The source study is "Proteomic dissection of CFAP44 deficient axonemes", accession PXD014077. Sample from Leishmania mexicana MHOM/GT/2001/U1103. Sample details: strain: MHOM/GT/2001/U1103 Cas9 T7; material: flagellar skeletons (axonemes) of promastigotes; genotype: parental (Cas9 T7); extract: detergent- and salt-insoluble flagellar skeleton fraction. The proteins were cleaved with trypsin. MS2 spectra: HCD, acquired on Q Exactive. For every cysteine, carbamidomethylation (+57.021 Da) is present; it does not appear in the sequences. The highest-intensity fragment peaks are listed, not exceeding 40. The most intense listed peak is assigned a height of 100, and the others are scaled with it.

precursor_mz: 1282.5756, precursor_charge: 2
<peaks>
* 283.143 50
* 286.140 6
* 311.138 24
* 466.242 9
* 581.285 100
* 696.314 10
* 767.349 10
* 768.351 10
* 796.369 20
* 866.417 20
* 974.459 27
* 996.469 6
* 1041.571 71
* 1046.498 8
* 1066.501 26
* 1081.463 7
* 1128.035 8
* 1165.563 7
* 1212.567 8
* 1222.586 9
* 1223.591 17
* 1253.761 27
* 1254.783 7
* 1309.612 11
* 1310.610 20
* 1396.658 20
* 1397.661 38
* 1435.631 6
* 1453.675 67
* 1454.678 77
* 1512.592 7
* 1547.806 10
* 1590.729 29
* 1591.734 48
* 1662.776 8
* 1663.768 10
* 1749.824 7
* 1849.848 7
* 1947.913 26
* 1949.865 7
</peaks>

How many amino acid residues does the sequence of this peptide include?
Residues: 24.

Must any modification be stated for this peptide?
Negative.

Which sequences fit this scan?
FYYGSPTSAHGSSGVAEVADCFVR (0.99)

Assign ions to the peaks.
a2 at 283.143, internal SPT at 286.140, b2 at 311.138, y4 at 581.285, y5 at 696.314, y6 at 767.349, y7 at 866.417, y9 at 1066.501, y10 at 1165.563, y11 at 1222.586, y12 at 1309.612, y13 at 1396.658, y14 at 1453.675, y14+i at 1454.678, y15 at 1590.729, y15+i at 1591.734, y18 at 1849.848

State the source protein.
Dynein heavy chain (LMXM_14_1060, E9APV2), residues 1212 to 1235.